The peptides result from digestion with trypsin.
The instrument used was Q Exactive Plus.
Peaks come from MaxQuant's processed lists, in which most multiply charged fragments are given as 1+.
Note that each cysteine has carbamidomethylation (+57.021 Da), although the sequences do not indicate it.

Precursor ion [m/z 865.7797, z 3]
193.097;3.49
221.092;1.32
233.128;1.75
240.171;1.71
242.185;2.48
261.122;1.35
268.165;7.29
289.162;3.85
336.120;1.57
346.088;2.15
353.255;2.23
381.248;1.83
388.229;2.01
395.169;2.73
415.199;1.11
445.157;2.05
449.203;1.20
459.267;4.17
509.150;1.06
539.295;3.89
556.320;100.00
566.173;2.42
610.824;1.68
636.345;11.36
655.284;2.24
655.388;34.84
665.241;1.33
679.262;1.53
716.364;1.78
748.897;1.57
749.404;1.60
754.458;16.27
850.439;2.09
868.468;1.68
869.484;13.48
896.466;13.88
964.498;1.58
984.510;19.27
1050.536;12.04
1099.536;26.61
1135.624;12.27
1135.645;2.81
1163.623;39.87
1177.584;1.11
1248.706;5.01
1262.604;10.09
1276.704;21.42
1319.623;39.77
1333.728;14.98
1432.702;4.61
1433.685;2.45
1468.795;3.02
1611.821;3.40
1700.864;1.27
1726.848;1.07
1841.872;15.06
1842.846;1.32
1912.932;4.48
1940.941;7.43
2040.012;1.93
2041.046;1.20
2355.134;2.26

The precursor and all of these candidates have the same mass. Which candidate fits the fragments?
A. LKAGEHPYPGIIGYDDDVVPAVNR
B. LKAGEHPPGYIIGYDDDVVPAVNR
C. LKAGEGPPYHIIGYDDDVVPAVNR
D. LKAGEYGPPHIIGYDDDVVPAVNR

(A)

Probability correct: 99%
Peak annotations: 193.097: GY-CO internal, 221.092: GY internal, 233.128: PY-CO internal, 242.185: b2, 261.122: PY internal, 268.165: PGI internal, 289.162: y2, 336.120: GYD internal, 346.088: DDD internal, 381.248: PGII internal, 388.229: y3, 395.169: AGEH internal, 415.199: PYPG internal, 445.157: DDDV internal, 449.203: IGYD internal, 459.267: y4, 509.150: YDDD internal, 539.295: y5-NH3, 556.320: y5, 636.345: b6, 655.388: y6, 748.897: b14^2, 749.404: b14^2 iso1, 754.458: y7, 850.439: y16^2, 868.468: a8, 869.484: y8, 896.466: b8, 984.510: y9, 1050.536: b10, 1099.536: y10, 1135.624: a11, 1163.623: b11, 1177.584: y22^2, 1248.706: a12, 1262.604: y11, 1276.704: b12, 1319.623: y12, 1333.728: b13, 1432.702: y13, 1611.821: b15, 1726.848: b16, 1841.872: b17, 1940.941: b18, 2040.012: b19